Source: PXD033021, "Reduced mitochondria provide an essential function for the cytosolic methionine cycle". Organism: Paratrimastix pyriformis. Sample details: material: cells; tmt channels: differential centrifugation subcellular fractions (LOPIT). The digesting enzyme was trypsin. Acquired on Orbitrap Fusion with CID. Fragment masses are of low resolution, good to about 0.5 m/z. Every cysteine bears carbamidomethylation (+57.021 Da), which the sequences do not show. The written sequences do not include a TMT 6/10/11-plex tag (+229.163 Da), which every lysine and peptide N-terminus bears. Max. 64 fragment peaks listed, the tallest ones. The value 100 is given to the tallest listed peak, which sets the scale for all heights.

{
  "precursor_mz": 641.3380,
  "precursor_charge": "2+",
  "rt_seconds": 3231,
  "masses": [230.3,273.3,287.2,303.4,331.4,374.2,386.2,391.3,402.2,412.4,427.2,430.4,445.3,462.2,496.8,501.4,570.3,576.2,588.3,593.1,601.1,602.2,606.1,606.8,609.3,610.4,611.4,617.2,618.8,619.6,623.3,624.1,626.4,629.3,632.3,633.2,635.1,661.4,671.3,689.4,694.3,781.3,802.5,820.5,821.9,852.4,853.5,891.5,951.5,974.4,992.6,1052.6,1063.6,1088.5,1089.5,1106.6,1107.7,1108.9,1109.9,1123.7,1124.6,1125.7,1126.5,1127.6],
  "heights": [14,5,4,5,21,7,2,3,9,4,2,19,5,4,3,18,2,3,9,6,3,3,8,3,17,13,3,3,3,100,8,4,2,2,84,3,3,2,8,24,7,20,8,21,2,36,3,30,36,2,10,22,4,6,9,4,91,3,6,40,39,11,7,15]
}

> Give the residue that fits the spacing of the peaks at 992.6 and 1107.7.
Subtraction gives 115.1, which matches the residue mass of aspartate (D) (115.0).

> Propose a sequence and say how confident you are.
* TVASTMATDR 0.99

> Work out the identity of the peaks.
303.4 -> a1, 331.4 -> b1, 374.2 -> y3-NH3, 391.3 -> y3, 412.4 -> b2-H2O, 430.4 -> b2, 445.3 -> y4-NH3, 462.2 -> y4, 501.4 -> b3, 570.3 -> b4-H2O, 576.2 -> y5-NH3, 588.3 -> b4, 632.3 -> prec-H2O(2+), 689.4 -> b5, 694.3 -> y6, 781.3 -> y7, 802.5 -> b6-H2O, 820.5 -> b6, 852.4 -> y8, 853.5 -> y8 isotope, 891.5 -> b7, 951.5 -> y9, 992.6 -> b8, 1089.5 -> b9-H2O, 1107.7 -> b9

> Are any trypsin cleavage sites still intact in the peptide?
Zero.